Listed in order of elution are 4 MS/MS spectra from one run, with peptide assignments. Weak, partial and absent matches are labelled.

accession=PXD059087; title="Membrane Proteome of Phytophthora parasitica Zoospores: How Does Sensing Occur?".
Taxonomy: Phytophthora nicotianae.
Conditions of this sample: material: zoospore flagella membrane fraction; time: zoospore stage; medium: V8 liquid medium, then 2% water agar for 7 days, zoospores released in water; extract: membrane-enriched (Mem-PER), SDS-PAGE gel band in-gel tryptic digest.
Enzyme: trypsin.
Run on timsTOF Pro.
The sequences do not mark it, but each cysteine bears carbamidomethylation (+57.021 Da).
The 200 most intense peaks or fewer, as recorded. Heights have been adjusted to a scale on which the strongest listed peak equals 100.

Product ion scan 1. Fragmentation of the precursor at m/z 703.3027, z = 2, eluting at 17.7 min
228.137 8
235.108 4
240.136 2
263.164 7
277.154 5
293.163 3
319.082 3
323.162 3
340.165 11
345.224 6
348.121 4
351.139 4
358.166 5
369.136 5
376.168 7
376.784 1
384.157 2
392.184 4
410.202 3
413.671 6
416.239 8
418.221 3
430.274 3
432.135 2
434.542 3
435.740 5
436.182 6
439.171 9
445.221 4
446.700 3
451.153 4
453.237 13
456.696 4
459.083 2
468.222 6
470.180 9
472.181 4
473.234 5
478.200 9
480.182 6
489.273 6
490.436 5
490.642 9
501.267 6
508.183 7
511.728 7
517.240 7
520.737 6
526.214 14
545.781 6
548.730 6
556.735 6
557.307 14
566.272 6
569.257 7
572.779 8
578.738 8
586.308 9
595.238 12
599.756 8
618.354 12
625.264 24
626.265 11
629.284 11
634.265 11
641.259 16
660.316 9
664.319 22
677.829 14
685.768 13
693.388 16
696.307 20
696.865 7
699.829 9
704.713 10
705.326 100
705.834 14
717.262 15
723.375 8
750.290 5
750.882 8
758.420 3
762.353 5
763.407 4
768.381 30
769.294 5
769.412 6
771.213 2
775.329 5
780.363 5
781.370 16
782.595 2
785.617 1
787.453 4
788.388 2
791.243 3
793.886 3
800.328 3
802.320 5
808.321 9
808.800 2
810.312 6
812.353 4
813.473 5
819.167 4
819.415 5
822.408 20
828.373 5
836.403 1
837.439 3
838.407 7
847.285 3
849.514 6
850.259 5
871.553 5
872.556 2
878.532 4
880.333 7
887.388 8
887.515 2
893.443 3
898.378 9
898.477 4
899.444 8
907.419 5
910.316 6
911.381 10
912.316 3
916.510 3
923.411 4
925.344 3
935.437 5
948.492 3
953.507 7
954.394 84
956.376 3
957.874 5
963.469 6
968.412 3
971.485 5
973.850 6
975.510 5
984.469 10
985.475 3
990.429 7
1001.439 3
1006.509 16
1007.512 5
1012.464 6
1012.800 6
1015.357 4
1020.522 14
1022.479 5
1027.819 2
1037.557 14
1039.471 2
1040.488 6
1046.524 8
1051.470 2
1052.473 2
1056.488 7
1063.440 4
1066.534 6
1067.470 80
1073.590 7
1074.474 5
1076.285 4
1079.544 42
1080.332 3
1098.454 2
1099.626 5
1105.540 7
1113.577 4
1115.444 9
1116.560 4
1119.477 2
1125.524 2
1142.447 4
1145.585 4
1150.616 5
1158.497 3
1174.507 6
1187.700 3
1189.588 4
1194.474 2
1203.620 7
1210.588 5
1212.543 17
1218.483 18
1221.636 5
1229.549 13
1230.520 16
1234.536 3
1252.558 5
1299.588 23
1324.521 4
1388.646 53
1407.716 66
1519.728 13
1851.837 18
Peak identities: no ion series assigned
Potential peptides: no reliable match

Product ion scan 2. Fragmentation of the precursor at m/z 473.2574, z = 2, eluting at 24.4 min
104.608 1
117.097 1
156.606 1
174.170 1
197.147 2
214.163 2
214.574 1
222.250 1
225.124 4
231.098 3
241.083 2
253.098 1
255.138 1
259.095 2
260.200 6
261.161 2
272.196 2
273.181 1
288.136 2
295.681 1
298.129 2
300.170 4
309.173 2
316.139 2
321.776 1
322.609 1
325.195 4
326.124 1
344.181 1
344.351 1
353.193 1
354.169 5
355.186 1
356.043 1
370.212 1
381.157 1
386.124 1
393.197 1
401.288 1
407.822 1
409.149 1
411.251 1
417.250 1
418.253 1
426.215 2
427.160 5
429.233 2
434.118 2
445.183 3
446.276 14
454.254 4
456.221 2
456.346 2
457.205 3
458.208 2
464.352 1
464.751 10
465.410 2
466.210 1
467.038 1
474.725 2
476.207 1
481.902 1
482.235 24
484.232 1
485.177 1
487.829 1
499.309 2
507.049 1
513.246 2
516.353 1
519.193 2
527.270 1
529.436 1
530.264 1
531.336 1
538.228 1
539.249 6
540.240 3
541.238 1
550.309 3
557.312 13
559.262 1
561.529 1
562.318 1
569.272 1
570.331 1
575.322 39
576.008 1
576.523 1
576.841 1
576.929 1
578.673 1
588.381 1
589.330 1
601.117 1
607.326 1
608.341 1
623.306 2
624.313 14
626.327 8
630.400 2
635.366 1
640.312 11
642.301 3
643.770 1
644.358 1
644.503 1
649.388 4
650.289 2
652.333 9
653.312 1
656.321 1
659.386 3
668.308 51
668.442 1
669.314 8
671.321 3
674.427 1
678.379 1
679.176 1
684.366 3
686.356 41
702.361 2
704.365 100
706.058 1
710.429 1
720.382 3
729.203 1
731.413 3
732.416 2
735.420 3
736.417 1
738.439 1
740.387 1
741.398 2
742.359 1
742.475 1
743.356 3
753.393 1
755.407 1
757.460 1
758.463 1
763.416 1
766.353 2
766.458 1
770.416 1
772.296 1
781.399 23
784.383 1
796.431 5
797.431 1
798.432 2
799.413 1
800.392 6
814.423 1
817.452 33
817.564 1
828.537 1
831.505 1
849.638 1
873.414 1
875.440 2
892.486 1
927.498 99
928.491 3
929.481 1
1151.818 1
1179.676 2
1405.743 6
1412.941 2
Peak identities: y2 +LK = 260.200; y3 +W = 446.276; y4 +E = 575.322; y5 +E = 704.365; y6 +L = 817.452; b6 = 799.413; y4-H2O = 557.312; y5-H2O = 686.356; b2-NH3 = 225.124; b3-NH3 = 354.169; b4-H2O = 482.235; b5-H2O = 668.308; b6-H2O = 781.399; parent-NH3++ = 464.751; internal-EE-CO = 231.098; internal-EE-H2O = 241.083; internal-EE = 259.095; internal-WL = 300.170; b5-H2O isotope = 669.314
Potential peptides:
  QLEEWLK: 95%

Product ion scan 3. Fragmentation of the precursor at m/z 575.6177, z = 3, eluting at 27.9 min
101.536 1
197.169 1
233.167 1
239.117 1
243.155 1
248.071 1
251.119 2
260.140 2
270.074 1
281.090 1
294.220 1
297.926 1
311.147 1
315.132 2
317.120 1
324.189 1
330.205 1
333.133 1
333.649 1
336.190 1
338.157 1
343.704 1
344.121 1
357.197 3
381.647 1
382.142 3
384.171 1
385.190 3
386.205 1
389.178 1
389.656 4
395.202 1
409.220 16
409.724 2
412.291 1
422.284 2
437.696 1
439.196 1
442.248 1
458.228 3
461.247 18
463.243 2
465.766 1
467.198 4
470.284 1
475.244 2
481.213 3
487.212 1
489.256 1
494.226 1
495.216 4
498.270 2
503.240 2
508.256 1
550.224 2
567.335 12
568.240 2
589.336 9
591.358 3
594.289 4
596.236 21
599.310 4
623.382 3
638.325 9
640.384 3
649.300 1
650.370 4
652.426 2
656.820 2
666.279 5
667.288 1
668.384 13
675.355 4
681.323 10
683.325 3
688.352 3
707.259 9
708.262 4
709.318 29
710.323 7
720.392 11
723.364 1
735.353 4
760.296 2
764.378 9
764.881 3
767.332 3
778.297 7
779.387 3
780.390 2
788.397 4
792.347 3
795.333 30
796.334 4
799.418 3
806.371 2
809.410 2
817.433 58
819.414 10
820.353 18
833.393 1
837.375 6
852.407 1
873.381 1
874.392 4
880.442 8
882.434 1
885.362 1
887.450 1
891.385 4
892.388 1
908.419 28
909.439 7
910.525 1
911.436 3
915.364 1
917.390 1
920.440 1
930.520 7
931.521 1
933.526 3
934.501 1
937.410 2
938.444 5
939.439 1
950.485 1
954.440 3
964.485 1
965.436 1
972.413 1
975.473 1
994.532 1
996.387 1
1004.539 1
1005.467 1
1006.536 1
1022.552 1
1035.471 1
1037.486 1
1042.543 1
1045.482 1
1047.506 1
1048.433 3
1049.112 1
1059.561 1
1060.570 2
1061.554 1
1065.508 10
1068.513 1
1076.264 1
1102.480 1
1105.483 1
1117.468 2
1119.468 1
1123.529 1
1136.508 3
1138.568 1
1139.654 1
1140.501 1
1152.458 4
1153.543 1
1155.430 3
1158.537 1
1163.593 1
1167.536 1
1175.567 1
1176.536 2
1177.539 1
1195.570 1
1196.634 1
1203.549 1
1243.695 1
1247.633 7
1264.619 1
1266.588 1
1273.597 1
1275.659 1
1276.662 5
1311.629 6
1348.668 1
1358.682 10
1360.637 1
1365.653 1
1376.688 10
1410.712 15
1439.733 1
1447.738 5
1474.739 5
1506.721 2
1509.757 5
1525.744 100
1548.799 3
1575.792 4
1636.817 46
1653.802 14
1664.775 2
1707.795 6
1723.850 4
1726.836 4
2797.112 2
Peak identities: no ion series assigned
Potential peptides: no peptide assigned

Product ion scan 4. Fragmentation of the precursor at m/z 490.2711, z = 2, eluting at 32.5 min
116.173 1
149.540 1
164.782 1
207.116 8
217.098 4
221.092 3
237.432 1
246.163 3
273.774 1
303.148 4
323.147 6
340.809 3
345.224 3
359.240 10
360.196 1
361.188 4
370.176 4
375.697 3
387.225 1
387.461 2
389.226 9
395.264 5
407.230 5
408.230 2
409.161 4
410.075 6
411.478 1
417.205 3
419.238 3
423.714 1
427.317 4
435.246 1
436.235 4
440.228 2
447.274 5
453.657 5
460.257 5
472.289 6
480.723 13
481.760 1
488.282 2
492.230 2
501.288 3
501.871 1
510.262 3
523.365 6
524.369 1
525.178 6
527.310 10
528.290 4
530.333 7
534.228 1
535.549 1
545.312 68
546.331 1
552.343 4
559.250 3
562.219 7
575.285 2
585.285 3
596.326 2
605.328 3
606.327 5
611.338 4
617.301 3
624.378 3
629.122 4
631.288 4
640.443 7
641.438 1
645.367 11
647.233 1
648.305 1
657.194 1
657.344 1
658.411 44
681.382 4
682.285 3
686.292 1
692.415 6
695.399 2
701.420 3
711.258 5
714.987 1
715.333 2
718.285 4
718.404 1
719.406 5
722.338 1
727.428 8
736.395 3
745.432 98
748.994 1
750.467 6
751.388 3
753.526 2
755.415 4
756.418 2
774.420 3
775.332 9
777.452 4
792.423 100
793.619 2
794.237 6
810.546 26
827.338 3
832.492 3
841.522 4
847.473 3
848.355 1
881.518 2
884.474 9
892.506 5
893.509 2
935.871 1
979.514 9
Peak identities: y3 +LAR = 359.240; y4 +W = 545.312; y5 +I = 658.411; y6 +S = 745.432; y7 +F = 892.506; y4-H2O = 527.310; y4-NH3 = 528.290; y6-H2O = 727.428; b2-H2O = 217.098; b4-H2O = 417.205; a2 = 207.116; parent-NH3++ = 481.760; y7 isotope = 893.509
Potential peptides:
  SFSIWLAR: 85%